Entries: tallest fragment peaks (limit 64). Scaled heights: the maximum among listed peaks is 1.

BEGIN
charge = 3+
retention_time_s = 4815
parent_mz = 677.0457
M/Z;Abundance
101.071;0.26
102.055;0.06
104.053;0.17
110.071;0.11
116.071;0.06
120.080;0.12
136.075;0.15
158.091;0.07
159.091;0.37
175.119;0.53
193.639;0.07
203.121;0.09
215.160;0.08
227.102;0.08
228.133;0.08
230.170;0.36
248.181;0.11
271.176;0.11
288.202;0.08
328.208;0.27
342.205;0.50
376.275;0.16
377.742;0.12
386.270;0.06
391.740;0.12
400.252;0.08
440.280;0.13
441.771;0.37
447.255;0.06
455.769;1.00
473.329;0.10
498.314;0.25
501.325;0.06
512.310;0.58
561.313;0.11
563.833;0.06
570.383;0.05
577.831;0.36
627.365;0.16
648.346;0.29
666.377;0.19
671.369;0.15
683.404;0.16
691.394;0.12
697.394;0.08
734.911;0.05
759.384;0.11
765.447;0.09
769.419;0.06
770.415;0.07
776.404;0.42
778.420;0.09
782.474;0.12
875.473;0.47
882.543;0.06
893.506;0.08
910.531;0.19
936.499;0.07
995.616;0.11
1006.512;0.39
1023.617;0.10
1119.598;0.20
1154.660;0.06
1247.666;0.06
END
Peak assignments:
m/z 101.071: Q immonium
m/z 102.055: E immonium
m/z 104.053: M immonium
m/z 158.091: y_1-17
m/z 159.091: W immonium
m/z 175.119: y_1
m/z 193.639: b_1^2
m/z 227.102: internal-PE
m/z 228.133: internal-VQ
m/z 230.170: intact tag
m/z 271.176: y_2-17
m/z 288.202: y_2
m/z 342.205: b_4^2
m/z 386.270: b_1
m/z 391.740: b_5^2
m/z 440.280: b_2-17
m/z 447.255: b_6-17^2
m/z 455.769: b_6^2
m/z 512.310: b_7^2
m/z 561.313: y_4
m/z 577.831: b_8^2
m/z 627.365: b_9^2
m/z 648.346: y_5
m/z 666.377: b_4-17
m/z 671.369: precursor-17^3
m/z 683.404: b_4
m/z 691.394: b_10^2
m/z 734.911: b_11^2
m/z 759.384: y_6-17
m/z 765.447: b_5-17
m/z 769.419: b_12-18^2
m/z 776.404: y_6
m/z 778.420: b_12^2
m/z 782.474: b_5
m/z 875.473: y_7
m/z 893.506: b_6-17
m/z 910.531: b_6
m/z 995.616: a_7
m/z 1006.512: y_8
m/z 1023.617: b_7
m/z 1119.598: y_9
m/z 1154.660: b_8
m/z 1247.666: y_10
Interpretation: [TMT6plex]-RAPEVQLMVQSSWLR (confidence 0.99)
PTMs: a TMT 6/10/11-plex tag on the N-terminus
Molecular formula: C87[13C]4H150N25[15N]O24S
Monoisotopic mass: 2028.1142 Da
Mass error: +0.5 ppm
Share of listed intensity explained: 78%
Bond coverage: 12 of 14

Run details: The sample is from Bos taurus. Conditions of this sample: material: serum; time: 12-24 h after calving; mixed groups: retained placenta and physiologic puerperium samples plus pooled internal standard. The digest was prepared with trypsin. The peptides were measured on Q Exactive.